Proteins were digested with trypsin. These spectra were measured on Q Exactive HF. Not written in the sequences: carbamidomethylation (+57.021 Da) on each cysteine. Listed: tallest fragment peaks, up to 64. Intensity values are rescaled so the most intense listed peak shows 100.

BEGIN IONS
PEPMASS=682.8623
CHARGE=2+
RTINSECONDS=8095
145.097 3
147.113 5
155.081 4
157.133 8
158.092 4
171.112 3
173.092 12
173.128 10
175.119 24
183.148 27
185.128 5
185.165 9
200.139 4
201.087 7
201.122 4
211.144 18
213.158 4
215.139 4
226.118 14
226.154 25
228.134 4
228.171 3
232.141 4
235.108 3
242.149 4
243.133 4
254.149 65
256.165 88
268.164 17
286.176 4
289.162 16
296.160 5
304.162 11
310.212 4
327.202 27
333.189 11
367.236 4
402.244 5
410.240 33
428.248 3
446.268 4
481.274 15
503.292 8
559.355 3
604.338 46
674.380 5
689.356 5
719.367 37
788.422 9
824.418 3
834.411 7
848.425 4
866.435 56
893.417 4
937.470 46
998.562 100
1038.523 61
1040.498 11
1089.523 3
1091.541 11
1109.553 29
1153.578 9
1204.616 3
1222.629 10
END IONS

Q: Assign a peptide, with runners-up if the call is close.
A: ALAASFSEGKEVR
How sure: 95%

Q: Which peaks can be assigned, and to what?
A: 157.13: a2, 158.09: y1-NH3, 175.12: y1, 185.13: b2, 228.17: a3, 256.17: b3, 327.20: b4, 1038.52: y9, 1091.54: b11, 1109.55: y10

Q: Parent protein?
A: Zinc finger CW-type PWWP domain protein 1 (ZCWPW1, Q9H0M4), residues 554 to 566.

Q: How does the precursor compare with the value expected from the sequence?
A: Calc. m/z 682.8621, error +0.3 ppm.